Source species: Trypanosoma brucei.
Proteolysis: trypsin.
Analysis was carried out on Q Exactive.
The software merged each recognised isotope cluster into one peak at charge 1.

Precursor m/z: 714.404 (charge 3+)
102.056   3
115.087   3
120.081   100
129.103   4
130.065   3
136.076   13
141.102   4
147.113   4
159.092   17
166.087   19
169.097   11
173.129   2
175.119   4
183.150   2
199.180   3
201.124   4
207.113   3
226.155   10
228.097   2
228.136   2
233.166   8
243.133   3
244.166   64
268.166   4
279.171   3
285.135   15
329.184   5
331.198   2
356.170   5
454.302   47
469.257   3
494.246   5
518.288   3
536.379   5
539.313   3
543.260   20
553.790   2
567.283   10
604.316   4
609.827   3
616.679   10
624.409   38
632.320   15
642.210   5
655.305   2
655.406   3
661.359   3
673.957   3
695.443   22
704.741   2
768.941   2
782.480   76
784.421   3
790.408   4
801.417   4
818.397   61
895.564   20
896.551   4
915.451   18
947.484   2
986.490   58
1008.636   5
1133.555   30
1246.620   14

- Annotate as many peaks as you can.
  147.11	y1
244.17	y2
454.30	y4
624.41	y6
695.44	y7
782.48	y8
895.56	y9
1008.64	y10
285.14	b2
356.17	b3
469.26	b4
632.32	b5
818.40	b6
915.45	b7
986.49	b8
1133.56	b9
567.28	b9^2
129.10	y1-H2O
226.16	y2-H2O
790.41	a6
141.10	PA-CO internal
169.10	PA internal
173.13	LS-CO internal
201.12	LS internal
268.17	GLP internal
329.18	LSAG internal
120.08	immonium F
136.08	immonium Y
159.09	immonium W

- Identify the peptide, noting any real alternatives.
  FHAIYWPAFLLSAGLPLPK - firm

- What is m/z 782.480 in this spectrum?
  You are looking at y8 at m/z 782.480, which corresponds to the last 8 residues (SAGLPLPK), charge 1+.

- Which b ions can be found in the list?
  b2, b3, b4, b5, b6, b7, b8 and b9.